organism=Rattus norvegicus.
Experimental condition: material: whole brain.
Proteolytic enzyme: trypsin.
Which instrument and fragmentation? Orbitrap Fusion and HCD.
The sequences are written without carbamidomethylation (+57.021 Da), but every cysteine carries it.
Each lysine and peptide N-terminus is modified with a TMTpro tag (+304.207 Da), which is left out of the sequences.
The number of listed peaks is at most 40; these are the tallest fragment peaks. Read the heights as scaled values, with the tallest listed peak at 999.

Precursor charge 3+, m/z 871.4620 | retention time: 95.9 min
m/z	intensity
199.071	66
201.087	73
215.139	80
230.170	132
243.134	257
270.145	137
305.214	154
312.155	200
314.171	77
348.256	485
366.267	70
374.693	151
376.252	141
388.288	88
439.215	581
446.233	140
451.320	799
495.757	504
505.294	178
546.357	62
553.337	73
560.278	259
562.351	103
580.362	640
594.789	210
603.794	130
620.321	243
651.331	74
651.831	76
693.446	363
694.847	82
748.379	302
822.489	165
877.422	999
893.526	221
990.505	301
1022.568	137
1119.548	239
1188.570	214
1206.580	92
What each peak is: 451.320 [y1 +K], 580.362 [y2 +E], 693.446 [y3 +L], 822.489 [y4 +E], 893.526 [y5 +A], 1022.568 [y6 +E], 376.252 [b1 +A], 505.294 [b2 +E], 620.321 [b3 +D], 748.379 [b4 +Q], 877.422 [b5 +E], 990.505 [b6 +L], 1119.548 [b7 +E], 1206.580 [b8 +S], 562.351 [y2-H2O], 1188.570 [b8-H2O], 348.256 [a1], 201.087 [int(EA)], 215.139 [int(EL-CO)], 243.134 [int(EL)], 314.171 [int(AIE)], 305.214 [intact tag]
Possible peptides:
- AEDQELESLSAIEAELEK, probability 99%
Modifications: only the fixed ones
Calculated monoisotopic mass: 2611.3726 Da
Error: -3.2 ppm
Explained intensity: 67%
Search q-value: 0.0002
From protein: Chromogranin-A (Chga, P10354)
Taxon: Rattus norvegicus
Neutral mass: 2611.364 Da
Stretches of unproven order: L9-I12